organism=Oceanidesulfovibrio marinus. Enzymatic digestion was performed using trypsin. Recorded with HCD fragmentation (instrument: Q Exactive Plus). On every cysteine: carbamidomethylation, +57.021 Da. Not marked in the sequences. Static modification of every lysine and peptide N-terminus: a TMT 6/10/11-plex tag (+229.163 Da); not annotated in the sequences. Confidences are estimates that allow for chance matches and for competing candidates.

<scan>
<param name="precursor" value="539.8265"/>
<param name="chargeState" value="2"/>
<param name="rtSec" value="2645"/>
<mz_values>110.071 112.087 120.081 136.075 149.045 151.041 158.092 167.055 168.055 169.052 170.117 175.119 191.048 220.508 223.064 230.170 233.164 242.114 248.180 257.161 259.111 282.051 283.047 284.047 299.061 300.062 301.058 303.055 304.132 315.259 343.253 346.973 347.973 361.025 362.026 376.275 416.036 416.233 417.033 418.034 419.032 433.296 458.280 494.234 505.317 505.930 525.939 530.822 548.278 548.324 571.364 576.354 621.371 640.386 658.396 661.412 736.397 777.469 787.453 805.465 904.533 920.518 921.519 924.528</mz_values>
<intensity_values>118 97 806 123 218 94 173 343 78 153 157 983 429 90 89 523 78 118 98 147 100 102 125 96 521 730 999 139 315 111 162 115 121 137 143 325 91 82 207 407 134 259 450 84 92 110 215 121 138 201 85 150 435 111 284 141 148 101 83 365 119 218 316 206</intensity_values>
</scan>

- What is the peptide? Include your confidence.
  IDLSFVR
Confidence: 99%

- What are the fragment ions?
  175.119 is y1, 621.371 is y5, 736.397 is y6, 343.253 is b1, 458.280 is b2, 571.364 is b3, 658.396 is b4, 805.465 is b5, 904.533 is b6, 158.092 is y1-NH3, 257.161 is y2-NH3, 640.386 is b4-H2O, 787.453 is b5-H2O, 315.259 is a1, 777.469 is a5, 530.822 is parent-H2O^2, 112.087 is imm. R-NH3, 120.081 is imm. F, 230.170 is intact tag

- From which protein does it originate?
  EAL domain-containing protein (DQK91_01495, A0A6P1ZLF3), residues 795 to 801.

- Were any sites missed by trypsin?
  None present.